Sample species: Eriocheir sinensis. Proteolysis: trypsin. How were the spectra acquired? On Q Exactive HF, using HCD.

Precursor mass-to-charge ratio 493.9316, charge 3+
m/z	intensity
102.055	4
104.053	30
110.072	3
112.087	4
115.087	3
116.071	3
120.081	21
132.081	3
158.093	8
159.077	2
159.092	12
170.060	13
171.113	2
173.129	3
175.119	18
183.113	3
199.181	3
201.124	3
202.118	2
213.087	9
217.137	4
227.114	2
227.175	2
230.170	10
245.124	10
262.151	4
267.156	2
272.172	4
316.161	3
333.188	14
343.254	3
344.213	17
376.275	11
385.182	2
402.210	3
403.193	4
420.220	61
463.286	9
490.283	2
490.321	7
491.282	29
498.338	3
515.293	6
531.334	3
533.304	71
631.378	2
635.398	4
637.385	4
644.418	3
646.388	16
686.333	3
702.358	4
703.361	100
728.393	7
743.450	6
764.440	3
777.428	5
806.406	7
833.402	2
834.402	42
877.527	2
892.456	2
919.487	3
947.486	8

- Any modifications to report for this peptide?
  Yes. Modification(s): a TMT 6/10/11-plex tag on the N-terminus.

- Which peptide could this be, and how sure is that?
  (tmt)-NFPDMILSASR
Estimated confidence: 0.99

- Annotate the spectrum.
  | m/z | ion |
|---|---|
| 175.119 | y1 |
| 262.151 | y2 |
| 333.188 | y3 |
| 420.220 | y4 |
| 533.304 | y5 |
| 267.156 | y5^2 |
| 646.388 | y6 |
| 777.428 | y7 |
| 892.456 | y8 |
| 344.213 | b1 |
| 491.282 | b2 |
| 703.361 | b4 |
| 834.402 | b5 |
| 947.486 | b6 |
| 158.093 | y1-NH3 |
| 245.124 | y2-NH3 |
| 316.161 | y3-NH3 |
| 402.210 | y4-H2O |
| 403.193 | y4-NH3 |
| 515.293 | y5-H2O |
| 686.333 | b4-NH3 |
| 463.286 | a2 |
| 806.406 | a5 |
| 919.487 | a6 |
| 159.077 | internal-SA |
| 173.129 | internal-LS-CO |
| 183.113 | internal-LS-H2O |
| 199.181 | internal-IL-CO |
| 201.124 | internal-LS |
| 213.087 | internal-PD |
| 227.175 | internal-IL |
| 104.053 | Imm-M |
| 112.087 | Imm-R-NH3 |
| 120.081 | Imm-F |
| 230.170 | intact tag |

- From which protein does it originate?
  Small ribosomal subunit protein RACK1 (A0A0N9EIN2), residues 26 to 36.

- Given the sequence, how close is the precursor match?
  Taking 493.9324 as the calculated m/z, the error equals -1.7 ppm.

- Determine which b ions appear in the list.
  b1, b2, b4, b5 and b6.

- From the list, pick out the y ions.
  y1, y2, y3, y4, y5, y6, y7 and y8.